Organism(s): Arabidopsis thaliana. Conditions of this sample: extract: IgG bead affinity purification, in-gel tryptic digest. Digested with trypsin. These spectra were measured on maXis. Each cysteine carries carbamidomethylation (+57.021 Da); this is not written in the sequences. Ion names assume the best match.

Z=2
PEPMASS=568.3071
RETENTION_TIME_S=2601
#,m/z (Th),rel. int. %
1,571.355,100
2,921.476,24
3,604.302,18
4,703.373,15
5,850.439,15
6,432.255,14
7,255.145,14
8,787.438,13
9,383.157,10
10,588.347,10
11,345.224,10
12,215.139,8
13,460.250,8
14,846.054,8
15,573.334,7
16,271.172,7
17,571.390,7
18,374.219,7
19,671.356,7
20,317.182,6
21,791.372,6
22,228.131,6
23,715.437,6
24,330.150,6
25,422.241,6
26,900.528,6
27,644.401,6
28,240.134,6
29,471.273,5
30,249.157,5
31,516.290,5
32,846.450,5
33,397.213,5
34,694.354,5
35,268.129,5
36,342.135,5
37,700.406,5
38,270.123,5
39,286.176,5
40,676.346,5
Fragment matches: [(345.224, "y3"), (432.255, "y4"), (604.302, "y6"), (703.373, "y7"), (850.439, "y8"), (921.476, "y9"), (215.139, "b2"), (286.176, "b3")]
Candidates:
- TLAFVGDSLGR (high)
Modifications: none; Chemical formula: C50H82N14O16; Monoisotopic mass: 1134.6033 Da; Mass error: -3.2 ppm; Bond coverage: 6 of 10; Precursor neutral mass: 1134.600 Da; Stretches of unproven order: T1-L2, G6-D7, L9-R11